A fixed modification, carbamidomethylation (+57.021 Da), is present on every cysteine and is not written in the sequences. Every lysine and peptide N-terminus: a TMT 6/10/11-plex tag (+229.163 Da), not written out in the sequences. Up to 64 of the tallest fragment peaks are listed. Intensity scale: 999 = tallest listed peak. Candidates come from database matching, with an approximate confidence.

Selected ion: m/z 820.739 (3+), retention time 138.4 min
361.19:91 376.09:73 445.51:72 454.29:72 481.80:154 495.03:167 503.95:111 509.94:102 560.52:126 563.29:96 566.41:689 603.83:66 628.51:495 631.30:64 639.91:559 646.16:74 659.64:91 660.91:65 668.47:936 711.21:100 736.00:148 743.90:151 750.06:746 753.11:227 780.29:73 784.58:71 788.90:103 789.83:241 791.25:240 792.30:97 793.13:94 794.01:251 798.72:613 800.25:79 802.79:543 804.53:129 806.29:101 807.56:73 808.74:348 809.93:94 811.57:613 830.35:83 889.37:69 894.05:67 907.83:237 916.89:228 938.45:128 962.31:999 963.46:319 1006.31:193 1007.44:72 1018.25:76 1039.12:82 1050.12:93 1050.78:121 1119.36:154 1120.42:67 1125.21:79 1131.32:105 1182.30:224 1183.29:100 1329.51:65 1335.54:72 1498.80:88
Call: TSCTGGPQLFGYPDPTYLTR (highly likely, 90%)
Formula: C107[13C]4H167N26[15N]O34S; Calculated monoisotopic mass: 2459.1994 Da; Matched intensity: 41%; Bond coverage: 9 of 19; Protein's organism: Homo sapiens; Neutral mass: 2459.195 Da
Fragment annotation:
445.51  b7^2+
481.80  y8^2+
563.29  y9^2+
639.91  b10^2+
668.47  b11^2+
736.00  b5
750.06  y6
798.72  b13^2+
962.31  y8
963.46  y8 isotope
1018.25  b8
1125.21  y9
1131.32  b9
1182.30  y10
1183.29  y10 isotope
1329.51  y11
1335.54  b11

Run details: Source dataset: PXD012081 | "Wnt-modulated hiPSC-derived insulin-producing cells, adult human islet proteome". Source species: Homo sapiens. Sample conditions: run type: fraction series; material: hiPSC-derived pancreatic endocrine cells and adult pancreatic islets (mixed in TMT pool); extract: basic pH reversed-phase peptide fraction. Digestion enzyme: trypsin. Fragmentation: CID; instrument: Orbitrap Fusion. Fragment tolerance: 0.5 m/z.